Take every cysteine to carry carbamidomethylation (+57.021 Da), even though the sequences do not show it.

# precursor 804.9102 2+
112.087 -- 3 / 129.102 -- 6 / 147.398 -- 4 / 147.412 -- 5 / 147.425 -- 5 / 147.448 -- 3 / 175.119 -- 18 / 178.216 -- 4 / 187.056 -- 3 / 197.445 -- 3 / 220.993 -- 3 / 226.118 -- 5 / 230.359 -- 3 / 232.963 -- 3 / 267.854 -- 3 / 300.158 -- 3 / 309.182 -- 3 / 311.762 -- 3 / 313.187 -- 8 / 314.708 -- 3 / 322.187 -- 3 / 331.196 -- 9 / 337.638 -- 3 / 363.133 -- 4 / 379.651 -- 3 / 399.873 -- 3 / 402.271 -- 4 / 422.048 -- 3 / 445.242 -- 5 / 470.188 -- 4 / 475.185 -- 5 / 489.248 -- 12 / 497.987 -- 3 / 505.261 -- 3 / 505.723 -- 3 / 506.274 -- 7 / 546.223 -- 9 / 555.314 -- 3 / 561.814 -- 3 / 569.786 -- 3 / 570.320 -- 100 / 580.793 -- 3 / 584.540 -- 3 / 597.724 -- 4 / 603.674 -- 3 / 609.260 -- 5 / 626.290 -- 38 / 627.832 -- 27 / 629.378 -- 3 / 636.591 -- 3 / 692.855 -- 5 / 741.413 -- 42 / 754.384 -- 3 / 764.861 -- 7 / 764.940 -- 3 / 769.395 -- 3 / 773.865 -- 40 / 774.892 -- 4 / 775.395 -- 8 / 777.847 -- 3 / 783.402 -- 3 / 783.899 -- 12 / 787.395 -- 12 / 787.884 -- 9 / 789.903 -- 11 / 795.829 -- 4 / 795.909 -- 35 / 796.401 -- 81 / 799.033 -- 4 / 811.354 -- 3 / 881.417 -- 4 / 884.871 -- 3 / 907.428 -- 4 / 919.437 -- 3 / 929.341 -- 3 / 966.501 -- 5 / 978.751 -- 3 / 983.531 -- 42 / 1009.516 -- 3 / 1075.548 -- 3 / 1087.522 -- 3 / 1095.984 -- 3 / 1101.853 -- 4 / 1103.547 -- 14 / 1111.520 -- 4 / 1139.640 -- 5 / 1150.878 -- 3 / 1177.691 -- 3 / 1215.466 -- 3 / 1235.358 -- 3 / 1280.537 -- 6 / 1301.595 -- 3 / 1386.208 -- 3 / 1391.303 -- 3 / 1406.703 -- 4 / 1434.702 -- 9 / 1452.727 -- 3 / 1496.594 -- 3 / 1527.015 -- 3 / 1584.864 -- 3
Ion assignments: 175.119 y1, 322.187 y2, 506.274 y4, 983.531 y9, 1139.640 y10, 570.320 y10(2+), 627.832 y11(2+), 226.118 b2, 470.188 b4, 626.290 b5, 907.428 b8, 1103.547 b10, 1434.702 b13, 489.248 y4-17, 966.501 y9-17, 609.260 b5-17, 1075.548 a10, 1406.703 a13, 795.909 precursor-18(2+), 796.401 precursor-17(2+), 112.087 R-17 immonium
First choice: PQEDRPPSPVPSFR (very strong, 99%)
Chemical formula: C71H109N21O22
Mass error: +0.2 ppm
Intensity explained: 52%
Bond coverage: 8 of 13
Observed mass: 1607.806 Da

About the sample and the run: Sample details: run type: standard. Method used for fragmentation: HCD. Source: synthetic peptides.